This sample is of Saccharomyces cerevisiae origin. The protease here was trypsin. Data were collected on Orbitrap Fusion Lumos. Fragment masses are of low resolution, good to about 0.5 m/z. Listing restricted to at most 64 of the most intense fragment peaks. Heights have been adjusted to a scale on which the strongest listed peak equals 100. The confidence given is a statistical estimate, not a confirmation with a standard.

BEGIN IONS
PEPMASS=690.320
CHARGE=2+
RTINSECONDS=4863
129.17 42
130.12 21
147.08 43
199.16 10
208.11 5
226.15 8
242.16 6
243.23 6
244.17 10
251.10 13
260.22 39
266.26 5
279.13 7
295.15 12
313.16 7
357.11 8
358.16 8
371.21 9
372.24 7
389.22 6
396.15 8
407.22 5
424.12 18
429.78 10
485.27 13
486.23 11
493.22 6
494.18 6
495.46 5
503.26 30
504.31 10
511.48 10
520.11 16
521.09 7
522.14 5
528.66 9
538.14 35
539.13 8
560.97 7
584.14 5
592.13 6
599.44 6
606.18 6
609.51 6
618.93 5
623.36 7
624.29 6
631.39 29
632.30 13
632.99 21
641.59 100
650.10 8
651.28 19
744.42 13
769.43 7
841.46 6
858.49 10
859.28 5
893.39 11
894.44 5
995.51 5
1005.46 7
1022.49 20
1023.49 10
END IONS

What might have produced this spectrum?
{"(-17.03)-QNS(+79.97)ENIKNELK": 0.99}

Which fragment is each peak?
129.17 → y1-H2O
147.08 → y1
208.11 → b2-H2O
226.15 → b2
242.16 → y2-H2O
260.22 → y2
295.15 → b3-H3PO4
371.21 → y3-H2O
389.22 → y3
424.12 → b4-H3PO4
429.78 → y7++
485.27 → y4-H2O or y8-H2O++
503.26 → y4
504.31 → y4 M+1
522.14 → b4
538.14 → b5-H3PO4
539.13 → b5-H3PO4 M+1
631.39 → y5
632.30 → y5 M+1
641.59 → precursor-H3PO4++
651.28 → b6-H3PO4
744.42 → y6
841.46 → y7-NH3
858.49 → y7
893.39 → b8-H3PO4
894.44 → b8-H3PO4 M+1
1022.49 → b9-H3PO4
1023.49 → b9-H3PO4 M+1

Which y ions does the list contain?
y1, y2, y3, y4, y5, y6 and y7.

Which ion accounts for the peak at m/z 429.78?
mz=429.78; ion=y7++; description=the last 7 residues (NIKNELK), charge 2+

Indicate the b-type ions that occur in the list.
b2 and b4.